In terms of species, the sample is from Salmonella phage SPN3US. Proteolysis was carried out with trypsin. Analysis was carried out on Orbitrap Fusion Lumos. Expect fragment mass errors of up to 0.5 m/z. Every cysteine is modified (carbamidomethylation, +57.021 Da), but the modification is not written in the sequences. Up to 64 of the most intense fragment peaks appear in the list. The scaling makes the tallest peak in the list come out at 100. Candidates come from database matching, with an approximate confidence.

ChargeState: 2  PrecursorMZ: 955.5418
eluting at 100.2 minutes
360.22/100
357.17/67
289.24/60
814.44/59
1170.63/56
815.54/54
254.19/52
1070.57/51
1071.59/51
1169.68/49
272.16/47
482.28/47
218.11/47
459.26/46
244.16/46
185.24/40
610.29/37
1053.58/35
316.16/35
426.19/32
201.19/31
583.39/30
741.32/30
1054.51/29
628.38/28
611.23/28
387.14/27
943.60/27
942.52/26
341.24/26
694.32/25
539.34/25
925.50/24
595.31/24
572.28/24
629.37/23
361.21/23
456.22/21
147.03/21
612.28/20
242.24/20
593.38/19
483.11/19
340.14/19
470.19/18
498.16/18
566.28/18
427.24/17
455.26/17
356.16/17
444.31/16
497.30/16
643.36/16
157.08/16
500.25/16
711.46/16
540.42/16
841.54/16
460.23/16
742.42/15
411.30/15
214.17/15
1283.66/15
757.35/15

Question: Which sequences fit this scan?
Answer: IASLDQLVQQGNALVAAAK (0.99)

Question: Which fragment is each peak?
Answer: y1+ 147.03, a2+ 157.08, b2+ 185.24, y2+ 218.11, a3+ 244.16, b3-H2O+ 254.19, b3+ 272.16, y3+ 289.24, y4+ 360.22, y4+ 13C 361.21, y5+ 459.26, y5+ 13C 460.23, b5-H2O+ 482.28, b5-H2O+ 13C 483.11, b5+ 500.25, y6+ 572.28, b6-H2O+ 610.29, b6+ 628.38, y7+ 643.36, b7+ 741.32, b7+ 13C 742.42, y8+ 757.35, y9+ 814.44, y10-NH3+ 925.50, y10+ 942.52, y11+ 1070.57, y12+ 1169.68